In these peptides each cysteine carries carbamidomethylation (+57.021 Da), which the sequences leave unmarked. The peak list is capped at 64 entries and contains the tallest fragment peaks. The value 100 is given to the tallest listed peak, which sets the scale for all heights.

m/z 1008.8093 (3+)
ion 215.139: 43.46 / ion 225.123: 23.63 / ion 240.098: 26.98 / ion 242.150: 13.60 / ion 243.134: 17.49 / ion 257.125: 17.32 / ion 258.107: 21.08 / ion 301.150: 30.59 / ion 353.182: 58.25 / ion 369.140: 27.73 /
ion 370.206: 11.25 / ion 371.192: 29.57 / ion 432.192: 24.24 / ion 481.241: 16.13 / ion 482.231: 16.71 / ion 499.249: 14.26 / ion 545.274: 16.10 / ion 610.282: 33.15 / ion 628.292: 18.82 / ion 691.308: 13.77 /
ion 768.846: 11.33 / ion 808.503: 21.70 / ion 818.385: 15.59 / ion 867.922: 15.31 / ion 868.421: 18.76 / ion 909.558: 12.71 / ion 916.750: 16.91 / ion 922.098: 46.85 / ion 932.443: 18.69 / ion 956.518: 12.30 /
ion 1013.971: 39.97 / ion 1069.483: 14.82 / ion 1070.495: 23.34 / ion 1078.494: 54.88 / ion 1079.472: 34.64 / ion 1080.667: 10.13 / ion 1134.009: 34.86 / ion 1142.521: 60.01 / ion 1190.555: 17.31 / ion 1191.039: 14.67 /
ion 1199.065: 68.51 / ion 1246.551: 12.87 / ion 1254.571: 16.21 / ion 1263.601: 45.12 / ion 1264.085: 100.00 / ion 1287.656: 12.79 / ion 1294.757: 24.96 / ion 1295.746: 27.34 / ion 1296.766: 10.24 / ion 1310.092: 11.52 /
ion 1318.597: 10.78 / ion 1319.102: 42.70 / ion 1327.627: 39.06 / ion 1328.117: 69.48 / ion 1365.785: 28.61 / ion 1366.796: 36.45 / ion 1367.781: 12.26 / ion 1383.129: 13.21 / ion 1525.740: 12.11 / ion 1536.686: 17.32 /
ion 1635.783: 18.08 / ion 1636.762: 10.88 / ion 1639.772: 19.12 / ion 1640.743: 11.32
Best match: ELQQELQEYEVVTESEKRDENWDK (0.99)
Modified residues: none
Molecular formula: C129H198N34O50
Error: +2.1 ppm
Protein's organism: Homo sapiens
Stretches of unproven order: E1-L2, T13-S15, E16-D19, E20-K24
Annotated peaks: y5 = 691.308, y9++ = 610.282, y12 = 1536.686, y12++ = 768.846, y13 = 1635.783, y13++ = 818.385, y14++ = 867.922, y15++ = 932.443, y16++ = 1013.971, y17++ = 1078.494, y18++ = 1142.521, y19++ = 1199.065, y20++ = 1263.601, y21++ = 1327.627, b2 = 243.134, b3 = 371.192, b4 = 499.249, b5 = 628.292, y17-H2O++ = 1069.483, y18-NH3++ = 1134.009, y19-NH3++ = 1190.555, y20-H2O++ = 1254.571, y21-H2O++ = 1318.597, y21-NH3++ = 1319.102, y22-NH3++ = 1383.129, b2-H2O = 225.123, b3-H2O = 353.182, b4-H2O = 481.241, b4-NH3 = 482.231, a2 = 215.139, int. QE-H2O = 240.098, int. LQ = 242.150, int. QQ = 257.125, int. QE = 258.107, int. LQQ = 370.206, y14++ iso1 = 868.421

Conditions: Sample species: Homo sapiens. Conditions of this sample: run type: fraction series; strain: Hep3B; material: cells; health: hepatocellular carcinoma; method: Q Exactive, data-dependent LC-MS/MS; fraction: fraction 18. Fragmentation by HCD.